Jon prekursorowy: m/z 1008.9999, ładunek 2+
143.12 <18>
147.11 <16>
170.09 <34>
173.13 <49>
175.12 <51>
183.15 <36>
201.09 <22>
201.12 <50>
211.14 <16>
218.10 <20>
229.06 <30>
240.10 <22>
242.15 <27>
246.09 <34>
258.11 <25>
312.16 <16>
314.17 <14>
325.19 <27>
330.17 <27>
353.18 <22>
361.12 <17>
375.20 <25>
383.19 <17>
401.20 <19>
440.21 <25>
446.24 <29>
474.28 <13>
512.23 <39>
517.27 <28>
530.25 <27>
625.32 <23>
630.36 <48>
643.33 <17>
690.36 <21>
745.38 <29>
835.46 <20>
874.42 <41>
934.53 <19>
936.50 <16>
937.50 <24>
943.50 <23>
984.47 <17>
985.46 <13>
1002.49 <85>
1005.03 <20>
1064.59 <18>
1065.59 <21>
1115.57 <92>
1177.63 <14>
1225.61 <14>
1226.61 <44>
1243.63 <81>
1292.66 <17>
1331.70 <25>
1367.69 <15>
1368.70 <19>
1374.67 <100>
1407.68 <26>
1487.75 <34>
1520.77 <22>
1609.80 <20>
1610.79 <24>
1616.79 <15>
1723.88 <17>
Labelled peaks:
175.12	y1 +R
375.20	y3 +AE
446.24	y4 +A
517.27	y5 +A
630.36	y6 +L
745.38	y7 +D
874.42	y8 +E
1002.49	y9 +Q
1115.57	y10 +L
1243.63	y11 +Q
1374.67	y12 +M
1487.75	y13 +L
1616.79	y14 +E
201.12	b2 +SL
330.17	b3 +E
401.20	b4 +A
530.25	b5 +E
643.33	b6 +L
984.47	y9-H2O
985.46	y9-NH3
1225.61	y11-H2O
1226.61	y11-NH3
312.16	b3-H2O
383.19	b4-H2O
512.23	b5-H2O
625.32	b6-H2O
173.13	a2
201.09	internal-EA
240.10	internal-QE-H2O
242.15	internal-QL
258.11	internal-QE
314.17	internal-LEA
Top hit: SLEAELMQLQEDLAAAER (0.99)
Mods: none; Chemical formula: C84H141N23O32S; Monoisotopic mass: 2015.9834 Da; Precursor mass error: +0.9 ppm; Share of listed intensity explained: 62%; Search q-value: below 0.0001; Protein match: Myosin heavy chain 11 (myh11a, A0A8C4HLP8); Protein positions: 1713-1730

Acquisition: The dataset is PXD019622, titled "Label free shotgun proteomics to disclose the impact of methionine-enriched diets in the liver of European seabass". Source species: Dicentrarchus labrax. Recorded for this sample: material: liver; time: 85 days of feeding. Proteins were proteolysed with trypsin. Instrument used: Q Exactive.